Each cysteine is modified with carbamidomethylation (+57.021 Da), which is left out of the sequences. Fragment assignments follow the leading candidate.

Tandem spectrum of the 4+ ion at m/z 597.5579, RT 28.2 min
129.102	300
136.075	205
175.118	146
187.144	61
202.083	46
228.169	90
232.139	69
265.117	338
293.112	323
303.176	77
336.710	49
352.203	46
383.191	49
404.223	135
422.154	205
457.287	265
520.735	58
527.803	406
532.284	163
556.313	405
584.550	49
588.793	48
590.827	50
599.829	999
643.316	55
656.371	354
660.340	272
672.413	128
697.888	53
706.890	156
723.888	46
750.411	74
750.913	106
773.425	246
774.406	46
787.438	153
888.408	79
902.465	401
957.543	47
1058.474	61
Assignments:
mz,ion
175.118,y1
457.287,y4
672.413,y6
336.710,y6++
787.438,y7
957.543,y9
527.803,y10++
352.203,y10+++
556.313,y11++
599.829,y12++
656.371,y13++
706.890,y14++
750.411,y15++
228.169,b2
888.408,b9
590.827,y12-H2O++
697.888,y14-H2O++
1058.474,b11-H2O
202.083,int SN
383.191,int PGLD
750.913,y15++ M+1
Ranked matches:
  VKEGN(+0.98)GTSNSTLSGPGLDSKPGKR (confidence 0.75)
  VKEGNGTSN(+0.98)STLSGPGLDSKPGKR (confidence 0.20)
Same sequence; the site is what is uncertain.
Species: Homo sapiens

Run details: Species sampled: Homo sapiens. Cleavage enzyme: trypsin. Fragmented by HCD.